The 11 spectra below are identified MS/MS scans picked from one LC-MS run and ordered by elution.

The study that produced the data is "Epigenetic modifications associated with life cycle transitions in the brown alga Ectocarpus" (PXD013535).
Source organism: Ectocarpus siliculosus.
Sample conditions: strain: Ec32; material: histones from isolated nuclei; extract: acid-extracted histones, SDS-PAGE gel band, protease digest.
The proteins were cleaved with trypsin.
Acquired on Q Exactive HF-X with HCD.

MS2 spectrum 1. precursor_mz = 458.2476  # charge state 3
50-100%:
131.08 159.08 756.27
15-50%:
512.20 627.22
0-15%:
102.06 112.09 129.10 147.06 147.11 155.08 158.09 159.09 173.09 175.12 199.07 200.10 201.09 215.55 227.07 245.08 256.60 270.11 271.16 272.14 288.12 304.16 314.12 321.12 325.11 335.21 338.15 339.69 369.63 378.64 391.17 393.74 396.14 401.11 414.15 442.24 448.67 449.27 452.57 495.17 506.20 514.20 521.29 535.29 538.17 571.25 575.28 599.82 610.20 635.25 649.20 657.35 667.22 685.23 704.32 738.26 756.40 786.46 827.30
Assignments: 175.12: y1+, 304.16: y2+, 575.28: y5+, 704.32: y6+, 271.16: b4++, 335.21: b5++, 535.29: b9++, 599.82: b10++, 158.09: y1-NH3+, 452.57: precursor-NH3+++, 102.06: immonium E, 112.09: immonium R-NH3
Rank 1: RRVEKEAAEER
Estimated confidence: highly likely

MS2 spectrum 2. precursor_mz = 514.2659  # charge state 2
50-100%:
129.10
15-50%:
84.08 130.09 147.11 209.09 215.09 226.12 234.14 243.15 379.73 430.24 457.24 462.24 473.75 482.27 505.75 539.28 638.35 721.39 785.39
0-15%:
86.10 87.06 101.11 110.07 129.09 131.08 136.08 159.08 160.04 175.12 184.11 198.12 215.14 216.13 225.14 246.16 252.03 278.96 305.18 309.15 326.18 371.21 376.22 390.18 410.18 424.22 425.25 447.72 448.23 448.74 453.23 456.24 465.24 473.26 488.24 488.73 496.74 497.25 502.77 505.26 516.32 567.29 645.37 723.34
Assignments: 147.11: y1+, 234.14: y2+, 305.18: y3+, 376.22: y4+, 539.28: y5+, 638.35: y6+, 785.39: y7+, 457.24: y8++, 243.15: b2+, 390.18: b3+, 723.34: b6+, 129.10: y1-H2O+, 130.09: y1-NH3+, 216.13: y2-H2O+, 721.39: y7-CH4SO+, 448.74: y8-NH3++, 225.14: b2-H2O+, 226.12: b2-NH3+, 326.18: b3-CH4SO+, 425.25: b4-CH4SO+, 87.06: a1+, 482.27: precursor-CH4SO++, 505.26: precursor-H2O++, 505.75: precursor-NH3++, 410.18: int(M(+15.99)VY), 84.08: immonium K-NH3, 101.11: immonium K, 136.08: immonium Y
Rank 1: NKM(+15.99)VYAASK
Estimated confidence: almost certain

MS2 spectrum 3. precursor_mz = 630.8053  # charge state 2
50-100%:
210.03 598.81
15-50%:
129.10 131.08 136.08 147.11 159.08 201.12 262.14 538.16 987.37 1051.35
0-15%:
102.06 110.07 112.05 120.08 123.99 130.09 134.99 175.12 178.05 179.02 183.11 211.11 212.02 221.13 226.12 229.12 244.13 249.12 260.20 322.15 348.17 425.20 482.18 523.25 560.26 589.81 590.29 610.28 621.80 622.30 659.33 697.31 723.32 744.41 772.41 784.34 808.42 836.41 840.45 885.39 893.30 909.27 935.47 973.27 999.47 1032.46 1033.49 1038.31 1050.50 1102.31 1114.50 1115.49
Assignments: 147.11: y1+, 262.14: y2+, 425.20: y3+, 560.26: b5+, 723.32: b6+, 836.41: b7+, 999.47: b8+, 1114.50: b9+, 129.10: y1-H2O+, 130.09: y1-NH3+, 244.13: y2-H2O+, 659.33: b6-CH4SO+, 772.41: b7-CH4SO+, 935.47: b8-CH4SO+, 1050.50: b9-CH4SO+, 808.42: a7+, 598.81: precursor-CH4SO++, 621.80: precursor-H2O++, 622.30: precursor-NH3++, 136.08: immonium Y
Rank 1: RQAM(+15.99)GYIYDK
Estimated confidence: almost certain

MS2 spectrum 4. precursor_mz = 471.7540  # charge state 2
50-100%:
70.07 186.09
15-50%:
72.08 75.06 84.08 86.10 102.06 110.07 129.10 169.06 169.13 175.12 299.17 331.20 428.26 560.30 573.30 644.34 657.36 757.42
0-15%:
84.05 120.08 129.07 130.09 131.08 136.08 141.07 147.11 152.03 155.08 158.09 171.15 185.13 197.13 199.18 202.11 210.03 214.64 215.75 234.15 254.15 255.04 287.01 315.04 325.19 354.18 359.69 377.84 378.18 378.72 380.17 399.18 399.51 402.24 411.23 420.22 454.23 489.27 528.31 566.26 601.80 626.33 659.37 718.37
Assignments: 175.12: y1+, 573.30: y5+, 644.34: y6+, 757.42: y7+, 186.09: b2+, 299.17: b3+, 626.33: y6-H2O+, 169.06: b2-NH3+, 454.23: b5-NH3+, 158.09: a2+, 185.13: int(LA), 70.07: immonium P, 84.05: immonium E-H2O, 86.10: immonium L/I, 102.06: immonium E
Rank 1: GQLATPAER
Estimated confidence: highly likely
Another precursor seems to contribute: KGVATAEPVASAPSK (3+), giving 147.11: y1+, 234.15: y2+, 331.20: y3+, 402.24: y4+, 489.27: y5+, 528.31: b6+, 560.30: y6+, 657.36: b7+, 659.37: y7+

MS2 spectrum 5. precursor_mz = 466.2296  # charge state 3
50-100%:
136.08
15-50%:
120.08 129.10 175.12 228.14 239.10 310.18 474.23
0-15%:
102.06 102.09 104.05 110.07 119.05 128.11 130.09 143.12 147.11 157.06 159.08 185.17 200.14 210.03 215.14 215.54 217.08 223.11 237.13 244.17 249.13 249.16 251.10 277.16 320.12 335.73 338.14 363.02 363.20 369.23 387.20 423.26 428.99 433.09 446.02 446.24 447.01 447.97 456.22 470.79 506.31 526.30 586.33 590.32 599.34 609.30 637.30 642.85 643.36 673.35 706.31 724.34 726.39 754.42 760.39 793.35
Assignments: 147.11: y1+, 310.18: y2+, 423.26: y3+, 586.33: y4+, 673.35: y5+, 760.39: y6+, 387.20: b3+, 474.23: b4+, 637.30: b5+, 129.10: y1-H2O+, 130.09: y1-NH3+, 456.22: b4-H2O+, 706.31: b6-H2O+, 793.35: b7-H2O+, 446.24: a4+, 609.30: a5+, 217.08: int(ES), 223.11: int(SY-CO), 249.16: int(YI-CO), 251.10: int(SY), 277.16: int(YI), 320.12: int(SYS-H2O), 338.14: int(SYS), 102.06: immonium E, 136.08: immonium Y
Rank 1: RTESYSSYIYK
Estimated confidence: almost certain

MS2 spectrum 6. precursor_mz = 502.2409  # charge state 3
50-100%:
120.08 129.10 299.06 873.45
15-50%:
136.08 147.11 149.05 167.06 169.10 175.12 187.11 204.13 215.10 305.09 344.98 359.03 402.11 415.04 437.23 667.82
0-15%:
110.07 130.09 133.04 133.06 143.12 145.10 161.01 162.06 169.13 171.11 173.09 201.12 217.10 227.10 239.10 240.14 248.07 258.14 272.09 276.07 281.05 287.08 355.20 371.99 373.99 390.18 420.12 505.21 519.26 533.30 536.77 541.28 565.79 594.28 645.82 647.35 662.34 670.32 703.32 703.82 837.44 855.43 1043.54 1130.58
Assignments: 147.11: y1+, 204.13: y2+, 519.26: y4+, 647.35: y5+, 873.45: y7+, 437.23: y7++, 1043.54: y9+, 1130.58: y10+, 565.79: y10++, 645.82: y11++, 703.32: y12++, 215.10: b2+, 129.10: y1-H2O+, 130.09: y1-NH3+, 855.43: y7-H2O+, 187.11: a2+, 240.14: int(SGI-H2O), 258.14: int(SGI), 287.08: int(C(+57.02)SG-H2O), 305.09: int(C(+57.02)SG), 355.20: int(PEK), 420.12: int(DC(+57.02)SG), 541.28: int(PEKW), 670.32: int(PEKWE), 133.04: immonium C(cam), 703.82: y12++ iso1
Rank 1: VDC(+57.02)SGIPEKWEGK
Estimated confidence: almost certain

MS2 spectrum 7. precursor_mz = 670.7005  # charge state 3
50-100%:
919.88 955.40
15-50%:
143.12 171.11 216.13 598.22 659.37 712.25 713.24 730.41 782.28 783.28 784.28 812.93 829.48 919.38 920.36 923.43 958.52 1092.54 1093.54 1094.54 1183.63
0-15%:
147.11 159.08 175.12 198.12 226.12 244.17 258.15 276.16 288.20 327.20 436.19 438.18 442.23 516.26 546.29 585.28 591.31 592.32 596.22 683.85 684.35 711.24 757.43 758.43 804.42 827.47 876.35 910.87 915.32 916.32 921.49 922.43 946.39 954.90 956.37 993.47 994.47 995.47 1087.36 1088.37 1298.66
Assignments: 175.12: y1+, 288.20: y2+, 546.29: y4+, 659.37: y5+, 730.41: y6+, 829.48: y7+, 958.52: y8+, 1183.63: y10+, 592.32: y10++, 1298.66: y11+, 812.93: y14++, 171.11: b2+, 258.15: b3+, 827.47: b8+, 591.31: b11++, 804.42: y14-NH3++, 143.12: a2+, 327.20: int(KPT), 442.23: int(PTKD)
Rank 1: VASKPTKDPQEVALEEIR
Estimated confidence: almost certain

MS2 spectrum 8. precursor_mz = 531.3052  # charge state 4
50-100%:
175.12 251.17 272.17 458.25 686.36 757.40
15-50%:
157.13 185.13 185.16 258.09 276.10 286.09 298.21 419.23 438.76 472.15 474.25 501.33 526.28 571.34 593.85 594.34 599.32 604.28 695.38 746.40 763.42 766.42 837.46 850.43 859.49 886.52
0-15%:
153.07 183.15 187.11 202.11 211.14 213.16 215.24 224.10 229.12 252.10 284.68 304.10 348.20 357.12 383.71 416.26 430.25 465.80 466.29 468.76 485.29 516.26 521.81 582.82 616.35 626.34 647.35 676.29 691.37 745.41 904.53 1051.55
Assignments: 175.12: y1+, 594.34: y4+, 695.38: y5+, 348.20: y5++, 766.42: y6+, 383.71: y6++, 837.46: y7+, 419.23: y7++, 468.76: y8++, 1051.55: y9+, 526.28: y9++, 582.82: y10++, 763.42: y13++, 213.16: b2+, 859.49: b8+, 430.25: b8++, 593.85: b11++, 185.16: a2+
Rank 1: VLKKAGDFVLDVAATQYKR
Estimated confidence: almost certain

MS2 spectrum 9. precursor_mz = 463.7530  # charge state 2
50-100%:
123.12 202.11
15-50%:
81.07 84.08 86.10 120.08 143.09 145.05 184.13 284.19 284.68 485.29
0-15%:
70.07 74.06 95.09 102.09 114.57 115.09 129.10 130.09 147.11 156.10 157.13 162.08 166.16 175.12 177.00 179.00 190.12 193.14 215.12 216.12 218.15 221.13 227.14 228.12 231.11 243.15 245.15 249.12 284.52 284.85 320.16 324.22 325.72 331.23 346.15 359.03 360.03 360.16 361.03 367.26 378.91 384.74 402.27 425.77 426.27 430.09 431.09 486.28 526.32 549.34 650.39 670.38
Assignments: 147.11: y1+, 218.15: y2+, 331.23: y3+, 402.27: y4+, 549.34: y5+, 650.39: y6+, 129.10: y1-H2O+, 130.09: y1-NH3+, 360.16: b3-H2O+, 249.12: a2+, 74.06: immonium T, 84.08: immonium K-NH3, 86.10: immonium L/I, 120.08: immonium F
Rank 1: EFTFALAK
Estimated confidence: highly likely

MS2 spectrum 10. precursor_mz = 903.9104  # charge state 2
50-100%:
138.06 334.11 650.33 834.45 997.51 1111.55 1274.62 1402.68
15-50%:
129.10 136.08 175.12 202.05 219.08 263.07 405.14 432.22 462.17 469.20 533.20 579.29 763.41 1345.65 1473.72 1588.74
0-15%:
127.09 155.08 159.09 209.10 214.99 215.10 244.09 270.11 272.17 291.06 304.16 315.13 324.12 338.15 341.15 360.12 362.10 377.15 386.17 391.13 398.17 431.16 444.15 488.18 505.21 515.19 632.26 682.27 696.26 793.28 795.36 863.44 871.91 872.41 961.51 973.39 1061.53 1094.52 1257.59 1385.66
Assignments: 175.12: y1+, 304.16: y2+, 432.22: y3+, 579.29: y4+, 650.33: y5+, 763.41: y6+, 834.45: y7+, 997.51: y8+, 1111.55: y9+, 1274.62: y10+, 1345.65: y11+, 1402.68: y12+, 1473.72: y13+, 1588.74: y14+, 219.08: b2+, 334.11: b3+, 405.14: b4+, 462.17: b5+, 533.20: b6+, 696.26: b7+, 1094.52: y9-NH3+, 1257.59: y10-NH3+, 1385.66: y12-NH3+, 155.08: b2-CH4SO+, 270.11: b3-CH4SO+, 341.15: b4-CH4SO+, 398.17: b5-CH4SO+, 444.15: b5-H2O+, 469.20: b6-CH4SO+, 515.19: b6-H2O+, 632.26: b7-CH4SO+, 793.28: b8-NH3+, 377.15: a4+, 505.21: a6+, 871.91: precursor-CH4SO++, 244.09: int(DAG), 263.07: int(M(+15.99)D), 315.13: int(DAGA), 391.13: int(M(+15.99)DAG), 136.08: immonium Y, 872.41: precursor-CH4SO++ iso1
Rank 1: AM(+15.99)DAGAYNYAIAFQER
Estimated confidence: almost certain

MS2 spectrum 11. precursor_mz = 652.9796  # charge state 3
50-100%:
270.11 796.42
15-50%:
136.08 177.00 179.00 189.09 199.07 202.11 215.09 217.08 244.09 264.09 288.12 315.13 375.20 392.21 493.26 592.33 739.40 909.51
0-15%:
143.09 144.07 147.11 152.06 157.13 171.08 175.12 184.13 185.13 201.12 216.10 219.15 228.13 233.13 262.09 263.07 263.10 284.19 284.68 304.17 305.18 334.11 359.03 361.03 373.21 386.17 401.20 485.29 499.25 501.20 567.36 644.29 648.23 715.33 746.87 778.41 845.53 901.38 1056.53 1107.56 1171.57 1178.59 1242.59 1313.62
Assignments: 147.11: y1+, 305.18: y3+, 392.21: y4+, 493.26: y5+, 592.33: y6+, 739.40: y7+, 796.42: y8+, 909.51: y9+, 1056.53: y10+, 1171.57: y11+, 1242.59: y12+, 1313.62: y13+, 217.08: b2+, 288.12: b3+, 401.20: b4+, 644.29: b6+, 715.33: b7+, 901.38: b9+, 778.41: y8-H2O+, 1107.56: y11-CH4SO+, 199.07: b2-H2O+, 270.11: b3-H2O+, 189.09: a2+, 373.21: a4+, 157.13: int(AI-CO), 185.13: int(AI), 201.12: int(VT), 216.10: int(NE-CO), 228.13: int(IN), 244.09: int(NE), 263.07: int(DM(+15.99)), 304.17: int(GFV), 315.13: int(NEA), 334.11: int(ADM(+15.99)), 386.17: int(NEAA)
Rank 1: DTAINEAADM(+15.99)LGFVTSGTK
Estimated confidence: almost certain